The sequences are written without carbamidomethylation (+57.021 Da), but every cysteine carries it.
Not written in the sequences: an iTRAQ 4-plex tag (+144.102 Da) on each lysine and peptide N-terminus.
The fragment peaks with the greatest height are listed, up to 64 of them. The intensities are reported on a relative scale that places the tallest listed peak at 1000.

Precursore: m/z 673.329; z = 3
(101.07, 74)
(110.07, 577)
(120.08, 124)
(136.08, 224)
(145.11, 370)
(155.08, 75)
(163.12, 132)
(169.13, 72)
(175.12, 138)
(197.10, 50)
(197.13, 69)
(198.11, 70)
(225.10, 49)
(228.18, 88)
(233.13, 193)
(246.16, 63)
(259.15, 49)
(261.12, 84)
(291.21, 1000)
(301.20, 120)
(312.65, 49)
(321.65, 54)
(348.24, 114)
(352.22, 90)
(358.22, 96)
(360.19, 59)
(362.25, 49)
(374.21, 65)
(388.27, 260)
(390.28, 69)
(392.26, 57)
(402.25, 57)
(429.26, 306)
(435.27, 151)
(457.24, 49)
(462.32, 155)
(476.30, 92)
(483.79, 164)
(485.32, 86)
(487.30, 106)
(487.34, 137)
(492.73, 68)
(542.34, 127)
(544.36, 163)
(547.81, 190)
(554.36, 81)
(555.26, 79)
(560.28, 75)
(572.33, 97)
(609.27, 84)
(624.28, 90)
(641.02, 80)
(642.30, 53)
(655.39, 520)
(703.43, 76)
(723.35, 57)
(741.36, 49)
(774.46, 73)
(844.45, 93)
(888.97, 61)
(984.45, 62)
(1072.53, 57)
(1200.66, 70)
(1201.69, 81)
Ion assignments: 291.21: y1+ | 348.24: y2+ | 435.27: y3+ | 572.33: y4+ | 555.26: b4+ | 642.30: b5+ | 321.65: b5++ | 741.36: b6+ | 984.45: b8+ | 492.73: b8++ | 624.28: b5-H2O+ | 312.65: b5-H2O++ | 723.35: b6-H2O+ | 101.07: imm. Q | 110.07: imm. H | 120.08: imm. F | 145.11: tag ion
ID: GHTDSVQDISFDHSGK
Match confidence: 99%
PTMs: only the fixed ones | Molecular formula: C80[13C]6H132N24[15N]2O30 | Theoretical neutral mass: 2016.9745 Da | Share of listed intensity explained: 37% | Cleavages seen: 8 of 15 | Organism: Mus musculus | Neutral mass: 2016.965 Da | Order not fixed by the main ion series: G1-D4, Q7-D8, I9-D12

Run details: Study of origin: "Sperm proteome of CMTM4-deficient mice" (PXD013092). The sample is from Mus musculus. Experimental condition: material: sperm; itraq mix: Cmtm4 knockout and wild type. Peptides were produced with trypsin as the protease. The instrument used was Q Exactive.